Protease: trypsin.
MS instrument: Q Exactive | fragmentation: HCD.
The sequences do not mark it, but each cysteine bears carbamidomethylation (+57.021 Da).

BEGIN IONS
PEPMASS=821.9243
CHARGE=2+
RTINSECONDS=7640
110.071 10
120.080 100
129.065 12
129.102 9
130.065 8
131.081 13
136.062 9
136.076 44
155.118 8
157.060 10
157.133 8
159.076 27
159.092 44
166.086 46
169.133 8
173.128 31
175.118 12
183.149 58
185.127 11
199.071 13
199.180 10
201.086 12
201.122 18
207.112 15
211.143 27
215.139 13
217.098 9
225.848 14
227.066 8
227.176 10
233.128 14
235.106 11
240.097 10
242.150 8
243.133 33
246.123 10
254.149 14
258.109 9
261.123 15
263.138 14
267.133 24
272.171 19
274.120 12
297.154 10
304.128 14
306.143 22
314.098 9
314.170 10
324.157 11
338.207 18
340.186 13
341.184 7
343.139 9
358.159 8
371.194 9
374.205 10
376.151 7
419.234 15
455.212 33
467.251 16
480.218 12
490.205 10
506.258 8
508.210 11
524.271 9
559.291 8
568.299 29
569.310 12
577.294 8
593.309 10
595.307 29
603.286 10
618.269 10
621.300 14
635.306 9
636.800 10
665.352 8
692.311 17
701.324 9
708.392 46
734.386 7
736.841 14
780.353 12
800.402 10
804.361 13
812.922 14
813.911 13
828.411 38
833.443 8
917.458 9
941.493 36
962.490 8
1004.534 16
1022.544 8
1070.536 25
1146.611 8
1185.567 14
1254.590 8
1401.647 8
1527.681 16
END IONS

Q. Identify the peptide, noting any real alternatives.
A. FSSWIGGSILASLGTF - 99%

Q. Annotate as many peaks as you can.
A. 120.080 immonium F, 159.092 immonium W, 166.086 y1, 207.112 a2, 217.098 b2-18, 235.106 b2, 267.133 y2, 304.128 b3-18, 306.143 y3-18, 324.157 y3, 419.234 y4-18, 490.205 b4-18, 506.258 y5-18, 508.210 b4, 524.271 y5, 577.294 y6-18, 593.309 a5, 595.307 y6, 603.286 b5-18, 621.300 b5, 708.392 y7, 804.361 b8-18, 812.922 prec-18^2, 917.458 b9-18, 1004.534 y11-18, 1022.544 y11

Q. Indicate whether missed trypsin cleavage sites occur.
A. Count: 0.

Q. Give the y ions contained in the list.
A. y1, y2, y3, y5, y6, y7 and y11.

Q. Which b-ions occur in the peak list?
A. b2, b4 and b5.